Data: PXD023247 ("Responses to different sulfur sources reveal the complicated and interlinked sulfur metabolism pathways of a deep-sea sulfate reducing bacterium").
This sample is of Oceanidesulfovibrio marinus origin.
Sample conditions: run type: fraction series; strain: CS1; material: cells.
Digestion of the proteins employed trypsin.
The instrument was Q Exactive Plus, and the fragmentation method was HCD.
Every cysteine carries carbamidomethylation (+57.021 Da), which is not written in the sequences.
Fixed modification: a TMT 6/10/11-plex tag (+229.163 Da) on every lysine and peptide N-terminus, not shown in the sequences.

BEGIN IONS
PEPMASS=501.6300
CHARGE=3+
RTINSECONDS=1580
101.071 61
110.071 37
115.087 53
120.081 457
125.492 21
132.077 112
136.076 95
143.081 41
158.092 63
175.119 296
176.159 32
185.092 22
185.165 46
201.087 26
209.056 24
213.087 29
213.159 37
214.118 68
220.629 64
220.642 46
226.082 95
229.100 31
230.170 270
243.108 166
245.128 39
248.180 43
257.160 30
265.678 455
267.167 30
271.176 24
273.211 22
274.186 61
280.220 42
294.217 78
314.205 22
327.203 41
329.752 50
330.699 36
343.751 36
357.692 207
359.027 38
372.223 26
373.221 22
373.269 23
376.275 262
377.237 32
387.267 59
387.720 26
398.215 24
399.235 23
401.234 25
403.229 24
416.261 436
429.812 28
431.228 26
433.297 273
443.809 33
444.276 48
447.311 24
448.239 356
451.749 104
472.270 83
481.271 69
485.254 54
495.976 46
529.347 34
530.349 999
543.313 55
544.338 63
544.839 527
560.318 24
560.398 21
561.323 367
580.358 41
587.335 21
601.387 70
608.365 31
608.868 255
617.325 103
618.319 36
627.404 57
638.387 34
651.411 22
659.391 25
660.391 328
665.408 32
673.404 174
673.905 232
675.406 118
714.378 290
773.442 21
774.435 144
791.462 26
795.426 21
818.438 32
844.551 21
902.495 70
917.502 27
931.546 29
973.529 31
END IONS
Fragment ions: 101.071 immonium Q, 230.170 intact tag, 265.678 y3++, 327.203 internal IVN, 376.275 y1, 433.297 y2, 448.239 b1, 530.349 y3, 543.313 b2-H2O, 561.323 b2, 601.387 y4, 660.391 b3, 774.435 b4, 902.495 b5, 973.529 b6
Plausible peptides:
- W(+31.99)IVNQAPGK [highly likely]
Formula: C63[13C]8H113N15[15N]2O18
Error: +1.5 ppm
Intensity explained: 38%
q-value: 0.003
Source protein: 4-hydroxy-tetrahydrodipicolinate reductase (dapB, A0ABX6NEU1)
Measured neutral mass: 1501.868 Da
Residues the ladder does not order: none